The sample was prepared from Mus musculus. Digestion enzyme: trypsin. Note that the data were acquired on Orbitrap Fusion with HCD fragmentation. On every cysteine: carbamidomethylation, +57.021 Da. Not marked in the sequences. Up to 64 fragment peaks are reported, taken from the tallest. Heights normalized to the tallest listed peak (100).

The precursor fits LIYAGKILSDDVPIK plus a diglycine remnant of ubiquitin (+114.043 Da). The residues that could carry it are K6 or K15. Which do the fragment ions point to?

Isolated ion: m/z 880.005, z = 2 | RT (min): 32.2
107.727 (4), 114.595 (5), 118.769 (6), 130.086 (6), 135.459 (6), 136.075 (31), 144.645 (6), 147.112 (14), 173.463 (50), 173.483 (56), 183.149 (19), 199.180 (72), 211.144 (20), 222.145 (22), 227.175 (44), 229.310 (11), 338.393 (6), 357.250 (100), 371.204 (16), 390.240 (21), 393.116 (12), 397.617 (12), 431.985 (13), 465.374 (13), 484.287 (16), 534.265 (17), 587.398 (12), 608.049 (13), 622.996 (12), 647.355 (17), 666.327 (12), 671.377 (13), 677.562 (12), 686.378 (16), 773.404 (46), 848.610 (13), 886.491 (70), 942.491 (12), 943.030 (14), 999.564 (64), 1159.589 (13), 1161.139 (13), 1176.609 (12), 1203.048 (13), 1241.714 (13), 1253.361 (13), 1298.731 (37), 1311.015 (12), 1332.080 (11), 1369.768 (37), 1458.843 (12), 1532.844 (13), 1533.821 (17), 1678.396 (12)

Localization to K6 is in line with y3 at 357.250, y8 at 886.491 and y9 at 999.564; localization to K15 is not. The modification is placed on K6, which gives LIYAGK[GG]ILSDDVPIK.

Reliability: firm
Fragment assignments: 357.250 y3, 199.180 a2, 886.491 y8, 999.564 y9, 773.404 y7, 227.175 b2, 1298.731 y11, 1369.768 y12, 136.075 imm Y, 390.240 b3, 211.144 int PI, 183.149 int PI-CO, 534.265 int YAGK[GG], 686.378 y6, 484.287 int AGK[GG]I, 371.204 int AGK[GG], 147.112 y1, 1532.844 y13, 1241.714 y10, 130.086 y1-NH3